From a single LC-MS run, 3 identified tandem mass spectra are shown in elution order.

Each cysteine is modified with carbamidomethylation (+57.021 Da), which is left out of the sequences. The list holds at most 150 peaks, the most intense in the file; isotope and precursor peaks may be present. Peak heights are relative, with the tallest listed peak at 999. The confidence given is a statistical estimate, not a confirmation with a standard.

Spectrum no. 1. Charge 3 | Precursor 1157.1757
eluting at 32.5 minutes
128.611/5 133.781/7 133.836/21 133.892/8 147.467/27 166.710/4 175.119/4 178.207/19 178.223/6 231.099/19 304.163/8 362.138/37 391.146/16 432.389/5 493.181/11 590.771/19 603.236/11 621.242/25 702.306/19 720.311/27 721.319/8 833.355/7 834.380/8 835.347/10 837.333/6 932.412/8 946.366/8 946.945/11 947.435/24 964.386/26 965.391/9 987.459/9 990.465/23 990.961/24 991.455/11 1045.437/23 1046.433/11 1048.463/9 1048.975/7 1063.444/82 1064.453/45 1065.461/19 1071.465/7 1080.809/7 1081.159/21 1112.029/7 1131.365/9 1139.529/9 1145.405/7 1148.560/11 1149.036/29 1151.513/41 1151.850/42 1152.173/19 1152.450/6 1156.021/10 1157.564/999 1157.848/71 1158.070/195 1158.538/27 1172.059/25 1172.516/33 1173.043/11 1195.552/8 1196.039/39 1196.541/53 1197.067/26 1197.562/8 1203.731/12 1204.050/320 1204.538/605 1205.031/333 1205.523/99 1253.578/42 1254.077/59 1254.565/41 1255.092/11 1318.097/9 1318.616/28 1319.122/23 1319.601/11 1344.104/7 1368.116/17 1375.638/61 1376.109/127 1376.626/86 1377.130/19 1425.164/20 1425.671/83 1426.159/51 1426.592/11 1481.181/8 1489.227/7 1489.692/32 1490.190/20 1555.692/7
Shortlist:
1. TEMMQVDEVPSQDSPGAAESSISGGM(+15.99)GDKVEER - 90%
Fragment assignments:
- y1, 175.12
- b2, 231.10
- y2, 304.16
- b3, 362.14
- int. MMQ, 391.15
- b4, 493.18
- y11++, 590.77
- b5-H2O, 603.24
- b5, 621.24
- b6-H2O, 702.31
- b6, 720.31
- b6 isotope, 721.32
- y16++, 834.38
- b7, 835.35
- b8-H2O, 946.37
- y19++, 946.95
- y19++ isotope, 947.44
- b8, 964.39
- b8 isotope, 965.39
- y20++, 990.47
- y20++ isotope, 990.96
- y20++ 2nd isotope, 991.46
- b9-H2O, 1045.44
- b9-H2O isotope, 1046.43
- b9, 1063.44
- b9 isotope, 1064.45
- b9 2nd isotope, 1065.46
- y22++, 1112.03
- precursor-NH3+++, 1151.51
- precursor-NH3+++ isotope, 1151.85
- precursor-NH3+++ 2nd isotope, 1152.17
- y24-CH4SO++, 1172.06
- y24-NH3++, 1195.55
- y24++, 1204.05
- y24++ isotope, 1204.54
- y24++ 2nd isotope, 1205.03
- y24++ 3rd isotope, 1205.52
- y25++, 1253.58
- y25++ isotope, 1254.08
- y25++ 2nd isotope, 1254.57
- y26++, 1318.10
- y26++ isotope, 1318.62
- y26++ 2nd isotope, 1319.12
- y28++, 1425.16

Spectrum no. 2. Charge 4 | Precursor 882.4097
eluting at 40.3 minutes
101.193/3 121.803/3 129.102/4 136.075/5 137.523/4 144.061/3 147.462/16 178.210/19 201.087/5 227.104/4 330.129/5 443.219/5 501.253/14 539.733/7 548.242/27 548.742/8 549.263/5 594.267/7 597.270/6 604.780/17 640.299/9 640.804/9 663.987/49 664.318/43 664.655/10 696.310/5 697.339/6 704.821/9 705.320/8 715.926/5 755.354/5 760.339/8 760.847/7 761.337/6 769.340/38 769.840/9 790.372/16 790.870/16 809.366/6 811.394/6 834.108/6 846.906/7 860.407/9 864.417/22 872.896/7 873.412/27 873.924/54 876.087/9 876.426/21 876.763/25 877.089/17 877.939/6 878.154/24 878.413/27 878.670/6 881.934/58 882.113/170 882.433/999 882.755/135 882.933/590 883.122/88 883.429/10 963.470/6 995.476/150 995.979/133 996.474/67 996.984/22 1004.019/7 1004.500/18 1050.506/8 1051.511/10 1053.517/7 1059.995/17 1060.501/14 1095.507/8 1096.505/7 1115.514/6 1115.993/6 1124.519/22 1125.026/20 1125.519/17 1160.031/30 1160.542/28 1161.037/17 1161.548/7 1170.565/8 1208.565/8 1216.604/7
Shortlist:
1. QLSQHEENELAEEPEALADGLCSM(+15.99)KLSPPCK - 90%
Fragment assignments:
- y1-H2O, 129.10
- int. AE, 201.09
- int. EP, 227.10
- int. AEE, 330.13
- int. ELAE, 443.22
- y4, 501.25
- b9-NH3++, 539.73
- b9++, 548.24
- b9++ isotope, 548.74
- b10++, 604.78
- b11++, 640.30
- b11++ isotope, 640.80
- y18+++, 663.99
- y18+++ isotope, 664.32
- y18+++ 2nd isotope, 664.66
- b12-NH3++, 696.31
- y12++, 697.34
- b12++, 704.82
- b12++ isotope, 705.32
- b13-H2O++, 760.34
- b13-H2O++ isotope, 760.85
- b13-H2O++ 2nd isotope, 761.34
- b13++, 769.34
- b13++ isotope, 769.84
- y14++, 790.37
- y14++ isotope, 790.87
- b14-NH3++, 809.37
- y22+++, 811.39
- y15++, 846.91
- y16-NH3++, 873.92
- precursor-NH3++++, 878.15
- precursor-NH3++++ isotope, 878.41
- precursor-NH3++++ 2nd isotope, 878.67
- y18-CH4SO++, 963.47
- y18++, 995.48
- y18++ isotope, 995.98
- y18++ 2nd isotope, 996.47
- y18++ 3rd isotope, 996.98
- y19-NH3++, 1051.51
- y19++, 1060.00
- y19++ isotope, 1060.50
- y20-H2O++, 1115.51
- y20-NH3++, 1115.99
- y20++, 1124.52
- y20++ isotope, 1125.03
- y20++ 2nd isotope, 1125.52
- y21++, 1160.03
- y21++ isotope, 1160.54
- y21++ 2nd isotope, 1161.04
- y21++ 3rd isotope, 1161.55
- b10, 1208.57
- y22++, 1216.60

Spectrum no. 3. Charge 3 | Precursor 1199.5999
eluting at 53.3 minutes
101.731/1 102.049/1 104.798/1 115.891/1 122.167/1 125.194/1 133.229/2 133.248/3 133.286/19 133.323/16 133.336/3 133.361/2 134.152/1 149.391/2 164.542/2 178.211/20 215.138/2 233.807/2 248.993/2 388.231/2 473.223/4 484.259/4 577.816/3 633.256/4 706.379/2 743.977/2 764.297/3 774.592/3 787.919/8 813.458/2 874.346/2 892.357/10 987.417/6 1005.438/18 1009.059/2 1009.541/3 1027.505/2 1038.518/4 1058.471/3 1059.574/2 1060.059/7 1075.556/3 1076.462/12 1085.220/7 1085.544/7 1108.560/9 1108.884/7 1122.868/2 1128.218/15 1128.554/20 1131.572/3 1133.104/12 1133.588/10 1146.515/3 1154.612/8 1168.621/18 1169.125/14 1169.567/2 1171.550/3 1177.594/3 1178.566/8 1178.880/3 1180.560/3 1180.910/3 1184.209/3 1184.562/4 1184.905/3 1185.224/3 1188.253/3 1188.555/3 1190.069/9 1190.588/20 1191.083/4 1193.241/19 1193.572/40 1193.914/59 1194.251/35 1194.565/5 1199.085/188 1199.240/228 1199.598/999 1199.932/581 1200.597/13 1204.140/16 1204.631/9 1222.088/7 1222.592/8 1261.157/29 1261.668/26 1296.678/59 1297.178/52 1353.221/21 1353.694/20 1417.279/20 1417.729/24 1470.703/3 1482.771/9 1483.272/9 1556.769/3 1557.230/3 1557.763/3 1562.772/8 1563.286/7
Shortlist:
1. TLEECMQIANAAFTSELLYRTPPGSPQLAM(+15.99)LK - 98%
Fragment assignments:
- b2, 215.14
- b4, 473.22
- y11++, 577.82
- b5, 633.26
- y13++, 706.38
- b6, 764.30
- y14++, 787.92
- b7-H2O, 874.35
- b7, 892.36
- b8-H2O, 987.42
- b8, 1005.44
- y18++, 1009.06
- b9-H2O, 1058.47
- y19++, 1059.57
- b9, 1076.46
- y29+++, 1085.22
- y29+++ isotope, 1085.54
- y30+++, 1128.22
- y30+++ isotope, 1128.55
- y20++, 1133.10
- y20++ isotope, 1133.59
- y11, 1154.61
- y21++, 1168.62
- y21++ isotope, 1169.13
- b20++, 1171.55
- precursor+++, 1199.60
- precursor+++ isotope, 1199.93
- y22++, 1204.14
- y22++ isotope, 1204.63
- b21++, 1222.09
- b21++ isotope, 1222.59
- y23++, 1261.16
- y23++ isotope, 1261.67
- y24++, 1296.68
- y24++ isotope, 1297.18
- y25++, 1353.22
- y27++, 1482.77
- y27++ isotope, 1483.27
- y28++, 1562.77
- y28++ isotope, 1563.29

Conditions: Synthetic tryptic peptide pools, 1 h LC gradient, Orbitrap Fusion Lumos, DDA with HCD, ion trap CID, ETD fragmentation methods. Experimental condition: run type: standard; material: synthetic tryptic peptide pool. Fragmentation mode: HCD. The sample consists of synthetic peptides.